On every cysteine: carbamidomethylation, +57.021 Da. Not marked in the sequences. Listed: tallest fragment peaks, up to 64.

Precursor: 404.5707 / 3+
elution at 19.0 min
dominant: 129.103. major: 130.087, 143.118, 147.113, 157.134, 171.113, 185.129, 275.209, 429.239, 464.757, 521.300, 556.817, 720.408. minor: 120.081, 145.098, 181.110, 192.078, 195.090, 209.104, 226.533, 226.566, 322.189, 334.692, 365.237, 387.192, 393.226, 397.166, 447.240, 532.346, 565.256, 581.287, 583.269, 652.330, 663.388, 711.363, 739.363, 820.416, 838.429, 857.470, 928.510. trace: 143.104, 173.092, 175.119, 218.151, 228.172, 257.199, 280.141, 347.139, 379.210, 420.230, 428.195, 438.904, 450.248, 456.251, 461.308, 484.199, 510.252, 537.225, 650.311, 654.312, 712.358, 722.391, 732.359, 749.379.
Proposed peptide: VAIAHGMASVKK, near certain
Modifications: none | Chemical formula: C53H94N16O14S | Theoretical neutral mass: 1210.6856 Da | Precursor mass error: +3.8 ppm | Intensity explained: 81% | From protein: Hydrogenase, Fe-only (Ferpe_0292, H9UA90) | Observed mass: 1210.690 Da
Ions assigned:
129.103 → y1-H2O
130.087 → y1-NH3
143.118 → a2
147.113 → y1
157.134 → int(AI-CO)
171.113 → b2
181.110 → int(AH-CO)
185.129 → int(AI)
195.090 → int(HG)
209.104 → int(AH)
228.172 → int(VK)
257.199 → y2-H2O
275.209 → y2
322.189 → int(IAH)
347.139 → int(GMAS)
379.210 → int(IAHG)
393.226 → int(AIAH)
397.166 → int(AHGM)
420.230 → y8-H2O++
429.239 → y8++
461.308 → y4
464.757 → y9++
521.300 → y10++
532.346 → y5
556.817 → y11++
663.388 → y6
720.408 → y7
820.416 → b9-H2O
838.429 → b9
857.470 → y8
928.510 → y9

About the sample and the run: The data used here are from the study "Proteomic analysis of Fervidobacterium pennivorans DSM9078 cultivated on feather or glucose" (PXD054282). Organism: Fervidobacterium pennivorans DSM 9078. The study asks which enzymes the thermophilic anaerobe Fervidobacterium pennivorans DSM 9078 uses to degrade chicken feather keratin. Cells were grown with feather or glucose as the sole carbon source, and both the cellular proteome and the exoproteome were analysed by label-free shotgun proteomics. The peptides result from digestion with trypsin. Instrument: Orbitrap Exploris 480.